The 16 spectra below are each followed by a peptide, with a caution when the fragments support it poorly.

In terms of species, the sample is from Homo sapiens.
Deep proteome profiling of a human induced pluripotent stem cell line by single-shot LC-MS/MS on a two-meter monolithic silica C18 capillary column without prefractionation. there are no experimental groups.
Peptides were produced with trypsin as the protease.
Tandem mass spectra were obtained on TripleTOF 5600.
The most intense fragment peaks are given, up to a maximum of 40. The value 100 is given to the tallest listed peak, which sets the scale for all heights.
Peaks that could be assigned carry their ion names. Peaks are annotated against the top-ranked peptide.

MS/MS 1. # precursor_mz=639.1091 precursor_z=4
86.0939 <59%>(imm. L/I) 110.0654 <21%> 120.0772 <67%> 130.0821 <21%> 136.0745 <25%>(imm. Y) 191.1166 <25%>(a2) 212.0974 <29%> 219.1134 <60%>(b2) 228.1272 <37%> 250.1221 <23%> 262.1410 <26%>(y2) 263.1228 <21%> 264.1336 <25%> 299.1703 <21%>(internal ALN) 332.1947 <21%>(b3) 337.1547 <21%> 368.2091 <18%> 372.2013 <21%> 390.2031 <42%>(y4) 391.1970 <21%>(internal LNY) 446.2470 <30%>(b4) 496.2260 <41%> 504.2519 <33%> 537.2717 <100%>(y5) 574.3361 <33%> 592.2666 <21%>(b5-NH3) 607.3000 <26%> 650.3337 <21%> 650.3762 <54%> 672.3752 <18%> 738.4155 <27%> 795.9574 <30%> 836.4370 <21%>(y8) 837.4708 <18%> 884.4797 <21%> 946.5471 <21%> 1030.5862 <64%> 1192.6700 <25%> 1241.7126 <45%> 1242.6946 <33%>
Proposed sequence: FALNYLQLLVHPNPPSVLFGADK
Reliability: very likely, 90%
Bonds covered: 7 of 22
Measured neutral mass: 2552.407 Da
Residues whose order the peaks leave open: F1-A2, Y5-P15, S16-L18, G20-A21, D22-K23

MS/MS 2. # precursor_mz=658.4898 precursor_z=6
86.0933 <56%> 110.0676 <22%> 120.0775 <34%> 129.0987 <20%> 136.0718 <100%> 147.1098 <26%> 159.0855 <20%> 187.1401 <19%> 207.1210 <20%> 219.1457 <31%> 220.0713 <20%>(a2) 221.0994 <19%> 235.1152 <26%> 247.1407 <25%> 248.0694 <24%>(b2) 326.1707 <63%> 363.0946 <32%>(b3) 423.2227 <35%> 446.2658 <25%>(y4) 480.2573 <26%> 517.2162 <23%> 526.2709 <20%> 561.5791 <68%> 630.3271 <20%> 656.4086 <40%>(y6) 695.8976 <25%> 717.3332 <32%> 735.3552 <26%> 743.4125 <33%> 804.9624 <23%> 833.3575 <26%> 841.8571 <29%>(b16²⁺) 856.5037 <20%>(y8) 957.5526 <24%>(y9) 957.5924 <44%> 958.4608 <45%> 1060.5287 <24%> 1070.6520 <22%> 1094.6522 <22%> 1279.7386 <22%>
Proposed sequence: C[Carbamidomethyl]SDAAGYPHATHDLEGPPLDAYSIQGQHTISPLDLAK
Reliability: toss-up, 60%
Measured neutral mass: 3944.895 Da

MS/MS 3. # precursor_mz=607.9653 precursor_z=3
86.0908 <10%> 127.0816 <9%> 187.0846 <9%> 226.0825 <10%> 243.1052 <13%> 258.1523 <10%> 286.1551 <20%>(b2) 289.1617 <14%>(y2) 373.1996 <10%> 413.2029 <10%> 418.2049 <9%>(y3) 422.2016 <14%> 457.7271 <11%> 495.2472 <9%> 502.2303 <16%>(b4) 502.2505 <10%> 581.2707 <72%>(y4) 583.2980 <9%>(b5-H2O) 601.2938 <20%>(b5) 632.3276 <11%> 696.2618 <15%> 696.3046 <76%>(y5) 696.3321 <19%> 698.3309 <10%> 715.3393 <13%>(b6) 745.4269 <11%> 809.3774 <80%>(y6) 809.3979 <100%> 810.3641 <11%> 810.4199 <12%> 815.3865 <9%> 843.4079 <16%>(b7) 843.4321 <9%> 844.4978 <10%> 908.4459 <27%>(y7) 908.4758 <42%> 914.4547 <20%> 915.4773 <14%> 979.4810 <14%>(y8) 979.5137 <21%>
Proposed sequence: VWSEVNQAVLDYENR
Reliability: near certain, 99%
Bonds covered: 11 of 14
Measured neutral mass: 1820.874 Da
Residues whose order the peaks leave open: V1-W2, S3-E4, N14-R15

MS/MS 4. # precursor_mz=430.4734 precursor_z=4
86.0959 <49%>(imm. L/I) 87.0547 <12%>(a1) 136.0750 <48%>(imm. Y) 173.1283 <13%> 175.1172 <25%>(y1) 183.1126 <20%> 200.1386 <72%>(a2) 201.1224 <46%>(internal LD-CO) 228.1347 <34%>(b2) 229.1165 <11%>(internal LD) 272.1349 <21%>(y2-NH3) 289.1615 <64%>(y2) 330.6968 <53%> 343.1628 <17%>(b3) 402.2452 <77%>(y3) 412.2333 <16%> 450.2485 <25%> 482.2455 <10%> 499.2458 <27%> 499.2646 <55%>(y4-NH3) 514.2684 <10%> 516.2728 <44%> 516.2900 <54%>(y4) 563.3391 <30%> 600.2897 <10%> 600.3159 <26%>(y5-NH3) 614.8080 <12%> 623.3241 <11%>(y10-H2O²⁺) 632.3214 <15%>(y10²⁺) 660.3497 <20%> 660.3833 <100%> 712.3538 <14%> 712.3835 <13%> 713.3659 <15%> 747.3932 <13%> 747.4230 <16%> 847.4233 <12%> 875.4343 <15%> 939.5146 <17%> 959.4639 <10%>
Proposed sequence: NLDIERPTYTNLNR
Reliability: near certain, 99%
Bonds covered: 7 of 13
Measured neutral mass: 1717.864 Da
Residues whose order the peaks leave open: N1-L2, E5-T10

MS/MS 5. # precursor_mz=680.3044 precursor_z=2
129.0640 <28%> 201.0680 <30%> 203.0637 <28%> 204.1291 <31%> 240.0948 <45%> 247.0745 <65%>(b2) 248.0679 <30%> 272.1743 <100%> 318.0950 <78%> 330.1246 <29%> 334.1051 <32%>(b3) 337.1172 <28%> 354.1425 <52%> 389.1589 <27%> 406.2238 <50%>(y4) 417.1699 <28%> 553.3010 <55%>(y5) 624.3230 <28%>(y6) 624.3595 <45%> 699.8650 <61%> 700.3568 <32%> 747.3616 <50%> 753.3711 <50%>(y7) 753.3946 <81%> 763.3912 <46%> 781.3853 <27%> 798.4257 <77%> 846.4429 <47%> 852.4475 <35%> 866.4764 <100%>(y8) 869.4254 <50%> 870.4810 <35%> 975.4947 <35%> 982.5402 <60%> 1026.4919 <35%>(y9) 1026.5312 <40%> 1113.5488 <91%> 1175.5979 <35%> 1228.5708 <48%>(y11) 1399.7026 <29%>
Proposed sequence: MDSC[Carbamidomethyl]IEAFGTTK
Reliability: near certain, 99%
Bonds covered: 8 of 11
Measured neutral mass: 1358.594 Da
Residues whose order the peaks leave open: G9-K12

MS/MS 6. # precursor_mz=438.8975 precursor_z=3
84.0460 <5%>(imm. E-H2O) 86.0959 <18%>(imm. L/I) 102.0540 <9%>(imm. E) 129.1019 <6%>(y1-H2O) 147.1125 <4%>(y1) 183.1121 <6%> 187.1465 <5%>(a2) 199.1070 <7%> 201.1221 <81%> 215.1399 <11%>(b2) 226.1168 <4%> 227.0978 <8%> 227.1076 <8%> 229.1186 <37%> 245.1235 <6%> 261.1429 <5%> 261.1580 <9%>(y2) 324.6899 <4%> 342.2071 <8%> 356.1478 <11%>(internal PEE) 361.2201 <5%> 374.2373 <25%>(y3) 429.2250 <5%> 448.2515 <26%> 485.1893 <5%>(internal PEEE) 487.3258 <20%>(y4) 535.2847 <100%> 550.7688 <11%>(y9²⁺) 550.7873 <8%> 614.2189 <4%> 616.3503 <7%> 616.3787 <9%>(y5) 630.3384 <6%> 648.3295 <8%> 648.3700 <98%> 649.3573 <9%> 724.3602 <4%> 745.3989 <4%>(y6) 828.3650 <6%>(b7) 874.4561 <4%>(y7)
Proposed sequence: LTPEEEEILNK
Reliability: near certain, 99%
Bonds covered: 8 of 10
Measured neutral mass: 1313.671 Da
Residues whose order the peaks leave open: L1-T2, P3-E4

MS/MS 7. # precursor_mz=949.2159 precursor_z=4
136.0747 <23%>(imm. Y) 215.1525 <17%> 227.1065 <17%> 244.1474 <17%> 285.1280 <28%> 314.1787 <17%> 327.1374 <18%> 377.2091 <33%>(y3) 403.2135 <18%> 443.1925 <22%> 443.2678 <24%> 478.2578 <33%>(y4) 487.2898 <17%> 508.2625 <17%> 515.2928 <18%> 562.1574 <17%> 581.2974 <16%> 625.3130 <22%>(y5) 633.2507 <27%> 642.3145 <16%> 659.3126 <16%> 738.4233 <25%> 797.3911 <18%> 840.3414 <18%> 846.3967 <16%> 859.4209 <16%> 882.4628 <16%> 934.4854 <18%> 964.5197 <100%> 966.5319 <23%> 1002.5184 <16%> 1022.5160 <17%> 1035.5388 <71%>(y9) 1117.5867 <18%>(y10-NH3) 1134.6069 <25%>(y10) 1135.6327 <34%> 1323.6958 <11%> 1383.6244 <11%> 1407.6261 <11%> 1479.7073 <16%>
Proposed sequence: DSYGASSPWC[Carbamidomethyl]DYQLRPNFTIAMVVAPELFTTEK
Reliability: toss-up, 60%
Measured neutral mass: 3792.834 Da

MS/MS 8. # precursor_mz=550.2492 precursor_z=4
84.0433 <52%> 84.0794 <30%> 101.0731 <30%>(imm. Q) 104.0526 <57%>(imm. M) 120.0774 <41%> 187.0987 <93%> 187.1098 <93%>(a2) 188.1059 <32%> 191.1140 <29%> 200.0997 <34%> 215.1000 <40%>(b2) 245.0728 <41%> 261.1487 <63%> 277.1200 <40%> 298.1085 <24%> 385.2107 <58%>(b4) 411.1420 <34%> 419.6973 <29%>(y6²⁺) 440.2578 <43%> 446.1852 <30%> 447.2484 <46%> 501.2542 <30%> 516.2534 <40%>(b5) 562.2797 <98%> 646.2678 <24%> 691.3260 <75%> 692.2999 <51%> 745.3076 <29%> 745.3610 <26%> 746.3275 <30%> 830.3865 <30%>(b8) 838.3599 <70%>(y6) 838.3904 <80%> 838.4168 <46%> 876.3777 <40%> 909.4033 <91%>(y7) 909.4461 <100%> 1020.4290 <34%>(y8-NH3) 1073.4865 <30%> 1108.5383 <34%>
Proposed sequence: DVLGMAQDEMAQAFEDWNK
Reliability: very likely, 90%
Bonds covered: 6 of 18
Measured neutral mass: 2196.968 Da
Residues whose order the peaks leave open: D1-V2, L3-G4, A6-D8, E9-Q12, F14-K19

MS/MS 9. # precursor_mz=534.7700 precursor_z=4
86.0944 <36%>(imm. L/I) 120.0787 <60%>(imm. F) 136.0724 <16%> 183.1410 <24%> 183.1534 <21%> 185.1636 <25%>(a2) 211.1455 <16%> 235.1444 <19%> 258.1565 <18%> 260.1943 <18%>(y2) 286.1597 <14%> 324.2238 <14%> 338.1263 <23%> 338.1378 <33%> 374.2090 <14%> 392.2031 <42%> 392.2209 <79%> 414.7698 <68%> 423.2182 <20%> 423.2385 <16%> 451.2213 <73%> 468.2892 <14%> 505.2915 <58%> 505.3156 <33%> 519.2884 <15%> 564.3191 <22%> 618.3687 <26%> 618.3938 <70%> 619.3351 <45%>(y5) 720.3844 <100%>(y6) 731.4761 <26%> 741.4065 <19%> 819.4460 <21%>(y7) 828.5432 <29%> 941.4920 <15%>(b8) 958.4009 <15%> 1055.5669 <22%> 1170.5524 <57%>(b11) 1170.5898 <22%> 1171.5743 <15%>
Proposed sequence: IVDRIDNDGDGFVTTEELK
Reliability: very likely, 90%
Bonds covered: 6 of 18
Measured neutral mass: 2135.051 Da
Residues whose order the peaks leave open: I1-D8, G9-G11, T15-E17, L18-K19

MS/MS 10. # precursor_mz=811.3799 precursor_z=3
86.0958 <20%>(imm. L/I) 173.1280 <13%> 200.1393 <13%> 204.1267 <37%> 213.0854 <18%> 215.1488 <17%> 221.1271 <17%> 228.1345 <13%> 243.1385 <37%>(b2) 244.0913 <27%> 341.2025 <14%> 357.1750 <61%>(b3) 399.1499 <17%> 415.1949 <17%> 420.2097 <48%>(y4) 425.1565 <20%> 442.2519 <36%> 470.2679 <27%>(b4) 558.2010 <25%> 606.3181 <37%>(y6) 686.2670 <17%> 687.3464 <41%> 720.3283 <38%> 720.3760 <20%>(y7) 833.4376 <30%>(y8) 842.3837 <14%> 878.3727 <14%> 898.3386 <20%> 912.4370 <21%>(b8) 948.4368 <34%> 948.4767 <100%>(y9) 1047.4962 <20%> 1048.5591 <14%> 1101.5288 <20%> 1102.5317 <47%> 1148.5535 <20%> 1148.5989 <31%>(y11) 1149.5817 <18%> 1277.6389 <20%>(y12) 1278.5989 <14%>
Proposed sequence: LENLPDTEDQETVDINSVSEGK
Reliability: very likely, 90%
Bonds covered: 11 of 21
Measured neutral mass: 2431.118 Da
Residues whose order the peaks leave open: L1-E2, P5-E8, D9-Q10, T12-V13, S17-V18, S19-K22

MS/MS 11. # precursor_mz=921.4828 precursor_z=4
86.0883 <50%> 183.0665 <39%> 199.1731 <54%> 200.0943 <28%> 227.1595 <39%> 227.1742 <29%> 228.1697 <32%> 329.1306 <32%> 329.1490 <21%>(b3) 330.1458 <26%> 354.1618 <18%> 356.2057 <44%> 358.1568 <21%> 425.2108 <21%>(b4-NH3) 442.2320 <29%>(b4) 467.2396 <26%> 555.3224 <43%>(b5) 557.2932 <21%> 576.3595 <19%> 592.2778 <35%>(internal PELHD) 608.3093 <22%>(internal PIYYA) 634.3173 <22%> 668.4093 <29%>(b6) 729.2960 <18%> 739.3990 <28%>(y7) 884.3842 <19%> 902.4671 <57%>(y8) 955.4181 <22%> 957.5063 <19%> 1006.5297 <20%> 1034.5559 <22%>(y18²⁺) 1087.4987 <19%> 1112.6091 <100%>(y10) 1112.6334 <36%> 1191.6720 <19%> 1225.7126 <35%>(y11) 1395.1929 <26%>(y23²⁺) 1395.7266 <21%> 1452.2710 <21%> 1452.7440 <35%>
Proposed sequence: AQELLLILDEYWQNHPELHDIPIYYASSLAK
Reliability: toss-up, 60%
Measured neutral mass: 3681.902 Da

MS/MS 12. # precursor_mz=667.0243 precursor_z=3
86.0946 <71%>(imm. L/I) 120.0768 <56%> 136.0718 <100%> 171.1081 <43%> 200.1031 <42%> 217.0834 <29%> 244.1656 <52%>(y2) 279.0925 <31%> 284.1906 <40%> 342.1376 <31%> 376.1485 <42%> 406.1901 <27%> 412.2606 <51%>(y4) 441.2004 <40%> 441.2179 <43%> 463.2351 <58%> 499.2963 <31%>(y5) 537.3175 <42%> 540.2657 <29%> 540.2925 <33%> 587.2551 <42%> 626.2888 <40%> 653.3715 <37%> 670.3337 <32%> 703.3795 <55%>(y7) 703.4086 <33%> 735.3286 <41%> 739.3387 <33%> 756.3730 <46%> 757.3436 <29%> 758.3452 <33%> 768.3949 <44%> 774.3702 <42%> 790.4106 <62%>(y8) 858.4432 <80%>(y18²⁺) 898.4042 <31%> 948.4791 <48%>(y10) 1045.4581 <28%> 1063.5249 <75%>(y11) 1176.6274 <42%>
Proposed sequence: GLLPGGTQVLDGTSGFSPAPK
Reliability: very likely, 90%
Bonds covered: 8 of 20
Measured neutral mass: 1998.051 Da
Residues whose order the peaks leave open: G1-L3, P4-L10, G12-T13, G15-F16, P18-A19, P20-K21

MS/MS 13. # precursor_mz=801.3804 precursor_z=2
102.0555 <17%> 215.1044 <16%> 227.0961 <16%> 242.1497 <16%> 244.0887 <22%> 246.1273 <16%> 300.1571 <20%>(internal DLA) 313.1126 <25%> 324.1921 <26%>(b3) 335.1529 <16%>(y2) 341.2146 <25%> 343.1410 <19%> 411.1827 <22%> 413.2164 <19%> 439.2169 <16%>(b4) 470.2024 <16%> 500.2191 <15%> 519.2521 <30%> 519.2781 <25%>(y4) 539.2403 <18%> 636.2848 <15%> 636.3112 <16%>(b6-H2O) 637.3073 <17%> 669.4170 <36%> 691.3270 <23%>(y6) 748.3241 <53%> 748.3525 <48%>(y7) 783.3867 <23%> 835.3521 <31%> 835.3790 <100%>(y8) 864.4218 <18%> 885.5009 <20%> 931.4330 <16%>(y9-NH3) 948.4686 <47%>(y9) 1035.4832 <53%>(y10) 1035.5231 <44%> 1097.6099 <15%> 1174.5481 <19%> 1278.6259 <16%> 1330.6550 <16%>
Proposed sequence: [Gln->pyro-Glu]-QIVDQSLSGGDLAC[Carbamidomethyl]R
Reliability: near certain, 99%
Bonds covered: 9 of 14
Measured neutral mass: 1600.746 Da
Residues whose order the peaks leave open: Q1-V3, G10-D11, L12-A13, C14-R15

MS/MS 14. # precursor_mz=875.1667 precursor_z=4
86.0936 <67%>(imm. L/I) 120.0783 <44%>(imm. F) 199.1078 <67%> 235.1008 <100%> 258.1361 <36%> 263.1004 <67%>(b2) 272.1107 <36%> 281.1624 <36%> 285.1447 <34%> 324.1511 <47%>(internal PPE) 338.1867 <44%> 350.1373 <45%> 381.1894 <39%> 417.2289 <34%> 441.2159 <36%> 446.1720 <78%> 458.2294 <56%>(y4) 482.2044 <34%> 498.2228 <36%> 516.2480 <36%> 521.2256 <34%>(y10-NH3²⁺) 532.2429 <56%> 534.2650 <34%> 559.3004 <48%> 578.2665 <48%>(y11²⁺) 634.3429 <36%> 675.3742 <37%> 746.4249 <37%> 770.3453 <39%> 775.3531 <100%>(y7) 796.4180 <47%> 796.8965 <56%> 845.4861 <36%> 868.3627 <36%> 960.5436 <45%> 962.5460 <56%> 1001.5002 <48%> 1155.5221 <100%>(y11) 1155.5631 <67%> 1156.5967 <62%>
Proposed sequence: DFNSIFSDMGAWTLPSHPPELPGPESETPGER
Reliability: toss-up, 60%
Measured neutral mass: 3496.638 Da

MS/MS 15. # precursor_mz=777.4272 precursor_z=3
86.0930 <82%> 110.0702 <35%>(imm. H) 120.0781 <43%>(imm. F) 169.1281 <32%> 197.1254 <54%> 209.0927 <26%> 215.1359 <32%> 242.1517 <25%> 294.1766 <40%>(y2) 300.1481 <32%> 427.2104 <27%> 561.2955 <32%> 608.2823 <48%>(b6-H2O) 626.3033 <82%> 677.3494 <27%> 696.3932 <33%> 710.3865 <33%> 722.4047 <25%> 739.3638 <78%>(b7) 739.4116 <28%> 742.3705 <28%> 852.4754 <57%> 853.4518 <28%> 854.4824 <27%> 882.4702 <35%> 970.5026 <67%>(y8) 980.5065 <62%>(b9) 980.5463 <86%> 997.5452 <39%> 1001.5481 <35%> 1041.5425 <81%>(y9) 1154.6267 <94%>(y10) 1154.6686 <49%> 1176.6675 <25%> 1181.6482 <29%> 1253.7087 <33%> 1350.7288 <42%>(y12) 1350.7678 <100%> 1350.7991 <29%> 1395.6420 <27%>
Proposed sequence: THTSQAILQPVLAAEDFTIFK
Reliability: very likely, 90%
Bonds covered: 6 of 20
Measured neutral mass: 2329.260 Da
Residues whose order the peaks leave open: T1-I7, L8-Q9, P10-V11, A14-I19, F20-K21

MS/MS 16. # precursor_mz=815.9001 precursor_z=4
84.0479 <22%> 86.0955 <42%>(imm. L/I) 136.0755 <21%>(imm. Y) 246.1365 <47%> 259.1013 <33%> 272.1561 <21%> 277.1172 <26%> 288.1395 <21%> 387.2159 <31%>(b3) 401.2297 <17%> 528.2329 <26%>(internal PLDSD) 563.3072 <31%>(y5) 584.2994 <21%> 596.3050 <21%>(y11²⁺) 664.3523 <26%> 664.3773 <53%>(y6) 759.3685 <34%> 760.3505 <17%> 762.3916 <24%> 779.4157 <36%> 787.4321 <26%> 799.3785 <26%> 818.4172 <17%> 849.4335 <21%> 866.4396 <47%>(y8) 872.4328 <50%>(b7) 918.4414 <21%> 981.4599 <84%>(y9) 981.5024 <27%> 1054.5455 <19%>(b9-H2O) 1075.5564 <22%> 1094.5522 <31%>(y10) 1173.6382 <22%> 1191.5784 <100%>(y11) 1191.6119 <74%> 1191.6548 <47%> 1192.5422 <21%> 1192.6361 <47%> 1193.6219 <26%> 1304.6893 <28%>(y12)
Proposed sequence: C[Carbamidomethyl]LIDQELLSMANFEEYIPLDSDTVSTTR
Reliability: very likely, 90%
Bonds covered: 9 of 27
Measured neutral mass: 3259.571 Da
Residues whose order the peaks leave open: C1-I3, D4-L7, L8-Y16, S21-D22, V24-R28